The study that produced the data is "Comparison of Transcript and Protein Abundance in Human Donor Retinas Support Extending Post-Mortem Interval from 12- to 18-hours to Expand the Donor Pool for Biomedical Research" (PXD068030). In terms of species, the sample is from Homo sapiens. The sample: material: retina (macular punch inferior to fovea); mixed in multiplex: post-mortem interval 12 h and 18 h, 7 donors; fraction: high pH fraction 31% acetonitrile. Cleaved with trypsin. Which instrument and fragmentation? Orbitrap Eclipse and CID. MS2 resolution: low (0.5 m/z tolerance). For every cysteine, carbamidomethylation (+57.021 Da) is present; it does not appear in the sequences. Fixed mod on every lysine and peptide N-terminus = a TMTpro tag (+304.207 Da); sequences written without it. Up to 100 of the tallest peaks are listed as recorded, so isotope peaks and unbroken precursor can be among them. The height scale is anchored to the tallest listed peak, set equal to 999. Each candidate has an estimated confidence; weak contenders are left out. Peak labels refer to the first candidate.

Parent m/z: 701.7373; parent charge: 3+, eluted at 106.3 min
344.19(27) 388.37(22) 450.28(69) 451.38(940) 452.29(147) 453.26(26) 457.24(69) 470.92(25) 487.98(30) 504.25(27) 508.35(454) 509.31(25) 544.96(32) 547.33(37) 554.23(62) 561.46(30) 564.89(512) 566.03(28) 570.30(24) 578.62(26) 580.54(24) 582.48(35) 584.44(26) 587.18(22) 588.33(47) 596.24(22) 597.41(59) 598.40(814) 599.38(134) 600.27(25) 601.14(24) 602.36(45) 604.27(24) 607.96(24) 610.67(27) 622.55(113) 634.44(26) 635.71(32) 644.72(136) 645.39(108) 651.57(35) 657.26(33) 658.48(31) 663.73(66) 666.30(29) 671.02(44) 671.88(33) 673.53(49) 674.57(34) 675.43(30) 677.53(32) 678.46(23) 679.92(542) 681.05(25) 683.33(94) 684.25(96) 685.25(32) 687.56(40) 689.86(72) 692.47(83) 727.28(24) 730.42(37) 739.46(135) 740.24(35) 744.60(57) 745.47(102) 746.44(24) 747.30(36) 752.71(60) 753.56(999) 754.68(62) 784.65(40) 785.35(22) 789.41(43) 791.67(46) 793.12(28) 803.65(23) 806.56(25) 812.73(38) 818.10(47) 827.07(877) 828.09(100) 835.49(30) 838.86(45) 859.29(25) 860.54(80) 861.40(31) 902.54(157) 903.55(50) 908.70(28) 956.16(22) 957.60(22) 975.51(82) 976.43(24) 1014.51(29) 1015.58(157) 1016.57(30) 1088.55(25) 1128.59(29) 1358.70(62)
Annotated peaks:
y1	451.38
y1 13C	452.29
b6^2	508.35
b2	547.33
b7^2	564.89
y2	598.40
y2 13C	599.38
b8^2	622.55
b9^2	679.92
y3	745.47
y3 13C	746.44
b10^2	753.56
b4	789.41
b11^2	827.07
y11^2	835.49
y4	860.54
y4 13C	861.40
b5	902.54
b5 13C	903.55
y5	975.51
y5 13C	976.43
b6	1015.58
b6 13C	1016.57
y6	1088.55
b9	1358.70
Suggested sequence: ELQNLLLDDFFK, probability 0.99
Explained intensity: 67%; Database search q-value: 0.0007; Source protein: 6-phosphogluconate dehydrogenase, decarboxylating (PGD, P52209); Residues: 385-396; Organism: Homo sapiens; Specificity: one end was not made by the enzyme; Order not shown by the fragments: Q3-N4